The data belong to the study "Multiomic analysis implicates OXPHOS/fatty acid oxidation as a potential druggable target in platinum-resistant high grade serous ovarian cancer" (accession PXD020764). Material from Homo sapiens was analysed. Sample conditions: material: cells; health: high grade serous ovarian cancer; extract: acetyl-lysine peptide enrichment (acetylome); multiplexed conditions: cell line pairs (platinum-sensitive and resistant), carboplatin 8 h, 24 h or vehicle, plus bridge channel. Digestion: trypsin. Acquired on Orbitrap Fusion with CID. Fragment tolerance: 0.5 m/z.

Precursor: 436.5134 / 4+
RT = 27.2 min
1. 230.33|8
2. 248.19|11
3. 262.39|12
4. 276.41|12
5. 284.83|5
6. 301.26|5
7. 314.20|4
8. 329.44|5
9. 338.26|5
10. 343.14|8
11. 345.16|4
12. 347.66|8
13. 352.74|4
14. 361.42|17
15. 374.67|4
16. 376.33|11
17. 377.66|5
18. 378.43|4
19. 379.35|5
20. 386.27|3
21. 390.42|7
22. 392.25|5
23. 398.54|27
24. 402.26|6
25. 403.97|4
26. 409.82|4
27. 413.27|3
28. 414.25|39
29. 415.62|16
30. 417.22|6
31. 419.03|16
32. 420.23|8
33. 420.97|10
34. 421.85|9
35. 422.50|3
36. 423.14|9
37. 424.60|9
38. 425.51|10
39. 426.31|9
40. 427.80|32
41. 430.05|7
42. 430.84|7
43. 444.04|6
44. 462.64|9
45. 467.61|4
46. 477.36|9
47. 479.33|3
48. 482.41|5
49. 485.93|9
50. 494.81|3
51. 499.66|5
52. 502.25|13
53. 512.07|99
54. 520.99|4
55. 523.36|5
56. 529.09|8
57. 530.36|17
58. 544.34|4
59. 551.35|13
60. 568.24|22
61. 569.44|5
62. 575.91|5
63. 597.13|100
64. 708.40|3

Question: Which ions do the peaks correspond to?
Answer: 376.33: y1 +K(tmt), 477.36: y2 +T, 512.07: y6 2+, 597.13: y7 2+ +K(ac), 398.54: y7 3+, 343.14: b1 +(tmt)-L, 414.25: b2 +A, 551.35: b3 +H, 276.41: b3 2+, 361.42: b4 2+ +K(ac), 423.14: b8 3+, 386.27: a2, 523.36: a3

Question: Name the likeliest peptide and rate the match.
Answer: (tmt)-LAHK(ac)YRPETK(tmt)
Chance of being right: 0.99

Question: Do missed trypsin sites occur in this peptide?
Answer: None were missed.